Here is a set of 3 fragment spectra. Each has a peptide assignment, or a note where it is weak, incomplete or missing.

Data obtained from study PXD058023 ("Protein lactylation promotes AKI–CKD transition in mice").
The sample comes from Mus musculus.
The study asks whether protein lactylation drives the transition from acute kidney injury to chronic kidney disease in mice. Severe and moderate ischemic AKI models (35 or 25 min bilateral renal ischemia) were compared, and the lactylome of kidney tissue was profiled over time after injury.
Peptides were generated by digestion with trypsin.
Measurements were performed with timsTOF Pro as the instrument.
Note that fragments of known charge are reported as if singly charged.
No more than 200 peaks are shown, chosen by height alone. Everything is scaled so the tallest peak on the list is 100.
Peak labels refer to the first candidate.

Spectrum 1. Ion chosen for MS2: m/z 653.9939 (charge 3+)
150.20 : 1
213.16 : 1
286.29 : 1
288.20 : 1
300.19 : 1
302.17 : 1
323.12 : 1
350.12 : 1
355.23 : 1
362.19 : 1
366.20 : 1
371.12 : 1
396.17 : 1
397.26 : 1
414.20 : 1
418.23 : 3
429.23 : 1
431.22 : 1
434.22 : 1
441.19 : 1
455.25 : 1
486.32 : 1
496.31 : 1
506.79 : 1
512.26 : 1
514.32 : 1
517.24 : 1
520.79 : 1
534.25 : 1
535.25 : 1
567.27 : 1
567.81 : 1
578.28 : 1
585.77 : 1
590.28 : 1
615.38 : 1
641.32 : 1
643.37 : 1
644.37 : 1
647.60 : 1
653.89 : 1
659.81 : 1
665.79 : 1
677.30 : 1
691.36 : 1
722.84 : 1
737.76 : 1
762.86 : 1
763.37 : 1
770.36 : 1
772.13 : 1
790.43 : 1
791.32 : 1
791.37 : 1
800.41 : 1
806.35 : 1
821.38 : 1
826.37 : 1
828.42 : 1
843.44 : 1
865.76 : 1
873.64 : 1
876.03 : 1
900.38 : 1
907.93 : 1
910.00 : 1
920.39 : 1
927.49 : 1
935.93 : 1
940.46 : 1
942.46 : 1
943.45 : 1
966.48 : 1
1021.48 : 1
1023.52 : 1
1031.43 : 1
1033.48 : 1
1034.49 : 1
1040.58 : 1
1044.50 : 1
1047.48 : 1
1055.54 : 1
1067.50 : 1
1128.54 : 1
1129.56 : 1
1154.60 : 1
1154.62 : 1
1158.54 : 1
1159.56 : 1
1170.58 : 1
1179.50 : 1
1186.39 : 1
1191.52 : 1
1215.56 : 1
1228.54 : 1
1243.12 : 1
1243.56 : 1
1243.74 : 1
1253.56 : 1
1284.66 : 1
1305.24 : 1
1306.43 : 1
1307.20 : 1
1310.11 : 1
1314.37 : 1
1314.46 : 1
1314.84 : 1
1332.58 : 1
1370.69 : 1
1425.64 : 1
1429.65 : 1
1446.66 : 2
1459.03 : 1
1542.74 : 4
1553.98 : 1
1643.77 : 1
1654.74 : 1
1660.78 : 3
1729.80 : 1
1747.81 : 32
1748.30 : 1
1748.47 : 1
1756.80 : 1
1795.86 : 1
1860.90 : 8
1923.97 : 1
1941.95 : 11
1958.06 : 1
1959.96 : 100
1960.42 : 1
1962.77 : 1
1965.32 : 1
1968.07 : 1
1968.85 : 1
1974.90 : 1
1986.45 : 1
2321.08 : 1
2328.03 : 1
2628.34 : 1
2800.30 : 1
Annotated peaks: b2 (213.16); b3 (300.19); y4 (418.23); b7-H2O^2 (455.25); b4-H2O (496.31); internal FHLN (512.26); b4 (514.32); y10^2 (517.24); b8^2 (520.79); internal SK(hib)EF (578.28); y11^2 (585.77); y6 (590.28); b5 (643.37); y7 (677.30); b13-H2O^2 (762.86); b6 (790.43); y8 (806.35); y9 (920.39); b7 (927.49); y10 (1033.48); b8 (1040.58); b9 (1154.62); b11 (1370.69); y13 (1446.66); b13 (1542.74); y14 (1660.78); y15-H2O (1729.80); y15 (1747.81); b16-H2O (1795.86); y16 (1860.90); p (1959.96)
Proposed peptide: VLSK(hib)EFHLNESGDPSSK (40%)

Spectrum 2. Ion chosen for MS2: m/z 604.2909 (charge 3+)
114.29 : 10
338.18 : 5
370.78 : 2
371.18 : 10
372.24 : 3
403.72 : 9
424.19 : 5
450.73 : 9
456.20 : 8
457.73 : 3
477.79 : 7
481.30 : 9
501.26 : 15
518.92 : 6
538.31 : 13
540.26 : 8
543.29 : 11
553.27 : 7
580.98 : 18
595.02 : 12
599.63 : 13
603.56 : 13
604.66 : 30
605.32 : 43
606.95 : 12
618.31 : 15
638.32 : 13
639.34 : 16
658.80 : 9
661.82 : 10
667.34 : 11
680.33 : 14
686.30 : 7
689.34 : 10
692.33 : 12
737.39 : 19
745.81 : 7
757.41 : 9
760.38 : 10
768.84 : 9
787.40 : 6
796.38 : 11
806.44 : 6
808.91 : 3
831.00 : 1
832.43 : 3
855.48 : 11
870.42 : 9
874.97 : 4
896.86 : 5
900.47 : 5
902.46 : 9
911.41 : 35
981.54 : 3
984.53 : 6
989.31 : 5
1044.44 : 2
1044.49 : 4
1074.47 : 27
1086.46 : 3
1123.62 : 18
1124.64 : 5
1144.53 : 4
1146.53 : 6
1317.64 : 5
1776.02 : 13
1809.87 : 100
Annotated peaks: y2 (338.18); internal HTGQ (424.19); b8^2 (450.73); y6^2 (456.20); b6 (638.32); y4 (667.34); b7 (737.39); y5 (796.38); b8 (900.47); y6 (911.41); y7 (1074.47); b10 (1144.53)
Proposed peptide: ITHTGQVYDEK(hib)DYR (40%)

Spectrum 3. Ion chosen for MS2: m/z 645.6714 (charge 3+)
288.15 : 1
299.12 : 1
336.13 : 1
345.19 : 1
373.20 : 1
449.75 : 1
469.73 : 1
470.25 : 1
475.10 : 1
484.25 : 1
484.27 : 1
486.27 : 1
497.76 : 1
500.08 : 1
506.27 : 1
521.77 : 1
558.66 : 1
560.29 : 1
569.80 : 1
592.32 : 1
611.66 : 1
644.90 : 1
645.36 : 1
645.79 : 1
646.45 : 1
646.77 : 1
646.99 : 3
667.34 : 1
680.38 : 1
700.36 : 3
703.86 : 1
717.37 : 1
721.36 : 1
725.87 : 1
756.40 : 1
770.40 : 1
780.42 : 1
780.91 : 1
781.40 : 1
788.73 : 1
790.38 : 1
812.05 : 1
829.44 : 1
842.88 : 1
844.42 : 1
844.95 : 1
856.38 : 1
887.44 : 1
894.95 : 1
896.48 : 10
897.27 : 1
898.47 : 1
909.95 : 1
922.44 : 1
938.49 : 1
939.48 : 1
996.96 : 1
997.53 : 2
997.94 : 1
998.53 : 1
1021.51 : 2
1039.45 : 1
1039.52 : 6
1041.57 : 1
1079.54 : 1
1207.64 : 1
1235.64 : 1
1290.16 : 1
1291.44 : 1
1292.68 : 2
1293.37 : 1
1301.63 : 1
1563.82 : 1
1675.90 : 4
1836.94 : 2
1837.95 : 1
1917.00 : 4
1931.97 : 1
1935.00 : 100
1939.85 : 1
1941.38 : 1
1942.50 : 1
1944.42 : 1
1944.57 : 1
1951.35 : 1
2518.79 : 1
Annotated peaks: a3 (345.19); b4 (486.27); y10^2 (592.32); y6 (700.36); y14-H2O^2 (829.44); b14^2 (844.42); b15^2 (894.95); y8 (896.48); y15-NH3^2 (909.95); y9 (997.53); y9 iso1 (998.53); b8-H2O (1021.51); b8 (1039.52); a10 (1207.64); b10 (1235.64); y14 (1675.90); p (1935.00)
Proposed peptide: VC(cam)LLHEK(cm)TPVSEHVTK (35%)